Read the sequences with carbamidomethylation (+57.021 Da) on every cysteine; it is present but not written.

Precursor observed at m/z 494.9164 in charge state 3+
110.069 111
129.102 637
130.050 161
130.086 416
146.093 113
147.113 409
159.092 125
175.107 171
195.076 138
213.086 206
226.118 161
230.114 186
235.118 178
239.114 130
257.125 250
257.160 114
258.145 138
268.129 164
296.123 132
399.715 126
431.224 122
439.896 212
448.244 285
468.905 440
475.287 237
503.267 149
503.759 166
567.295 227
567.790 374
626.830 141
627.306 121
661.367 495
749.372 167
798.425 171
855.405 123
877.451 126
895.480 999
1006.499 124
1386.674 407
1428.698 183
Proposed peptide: [Acetyl]-STTQQPHWSLQK (confidence 0.99)
Monoisotopic mass: 1481.7263 Da
Precursor error: +0.7 ppm
Bond coverage: 7 of 11
Observed mass: 1481.727 Da
Stretches of unproven order: T3-Q5, S9-Q11
Ions assigned:
110.069 111 immonium H
129.102 637 y1-H2O
130.050 161 b1
130.086 416 y1-NH3
146.093 113 unassigned
147.113 409 y1
159.092 125 immonium W
175.107 171 unassigned
195.076 138 unassigned
213.086 206 b2-H2O
226.118 161 int(QP)
230.114 186 int(TQ)
235.118 178 int(PH)
239.114 130 unassigned
257.125 250 int(QQ)
257.160 114 y2-H2O
258.145 138 y2-NH3
268.129 164 unassigned
296.123 132 unassigned
399.715 126 y6²⁺
431.224 122 unassigned
439.896 212 unassigned
448.244 285 y7²⁺
468.905 440 unassigned
475.287 237 y4
503.267 149 y8-H2O²⁺
503.759 166 y8-NH3²⁺
567.295 227 y9-H2O²⁺
567.790 374 y9-NH3²⁺
626.830 141 y10²⁺
627.306 121 unassigned
661.367 495 y5
749.372 167 int(PHWSLQ)
798.425 171 y6
855.405 123 unassigned
877.451 126 unassigned
895.480 999 y7
1006.499 124 y8-NH3
1386.674 407 unassigned
1428.698 183 unassigned

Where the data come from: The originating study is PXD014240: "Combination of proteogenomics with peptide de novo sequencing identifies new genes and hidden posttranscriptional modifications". Species of origin: Sordaria macrospora. Conditions of this sample: strain: R19027 (wild type); genotype: wild type; genome: PRJNA391581; material: mycelium; time: 7 days; medium: BMM liquid medium; method: trypsin digestion, pH 8. The sample was digested using trypsin.